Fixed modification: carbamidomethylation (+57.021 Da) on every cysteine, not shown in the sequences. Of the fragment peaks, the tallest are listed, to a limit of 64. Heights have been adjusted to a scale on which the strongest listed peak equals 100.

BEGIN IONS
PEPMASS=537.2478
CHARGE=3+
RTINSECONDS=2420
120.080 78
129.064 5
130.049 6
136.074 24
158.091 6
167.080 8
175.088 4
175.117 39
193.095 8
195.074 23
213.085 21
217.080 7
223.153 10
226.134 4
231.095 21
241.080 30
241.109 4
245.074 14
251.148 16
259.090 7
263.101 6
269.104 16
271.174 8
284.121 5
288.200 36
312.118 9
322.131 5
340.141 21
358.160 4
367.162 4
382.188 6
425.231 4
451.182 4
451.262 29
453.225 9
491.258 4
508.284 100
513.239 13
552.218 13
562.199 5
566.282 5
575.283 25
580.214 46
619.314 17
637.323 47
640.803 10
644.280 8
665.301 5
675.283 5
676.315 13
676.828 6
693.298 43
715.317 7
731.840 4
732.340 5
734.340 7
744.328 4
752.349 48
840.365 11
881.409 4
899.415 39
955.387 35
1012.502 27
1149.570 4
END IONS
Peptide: EEAMHLFDEGYIR
Match probability: 0.99
Modifications: none; Formula: C71H104N18O23S; Cleavages seen: 11 of 12; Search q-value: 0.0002
Fragment annotation:
* 508.284 = y4
* 120.080 = immonium F
* 752.349 = y6
* 637.323 = y5
* 580.214 = b5-H2O
* 693.298 = b6-H2O
* 899.415 = y7
* 175.117 = y1
* 288.200 = y2
* 955.387 = b8-H2O
* 241.080 = b2-H2O
* 451.262 = y3
* 1012.502 = y8
* 575.283 = y9(2+)
* 136.074 = immonium Y
* 231.095 = a2
* 340.141 = AMH internal
* 619.314 = y5-H2O
* 251.148 = HL internal
* 269.104 = MH internal
* 245.074 = DE internal
* 676.315 = y11(2+)
* 513.239 = HLFD internal
* 840.365 = b7-H2O
* 223.153 = HL-CO internal
* 640.803 = y10(2+)
* 312.118 = b3-H2O
* 453.225 = AMHL internal
* 271.174 = y2-NH3
* 217.080 = DE-CO internal
* 734.340 = y6-H2O
* 259.090 = b2
* 382.188 = MHL internal
* 263.101 = FD internal
* 158.091 = y1-NH3
* 566.282 = y9-H2O(2+)
* 732.340 = y12-H2O(2+) 13C
* 241.109 = MH-CO internal
* 491.258 = y4-NH3
* 226.134 = y3(2+)
* 881.409 = y7-H2O
* 731.840 = y12-H2O(2+)

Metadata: Proteolysis was carried out with trypsin. Recorded with HCD fragmentation (instrument: Orbitrap Exploris 480).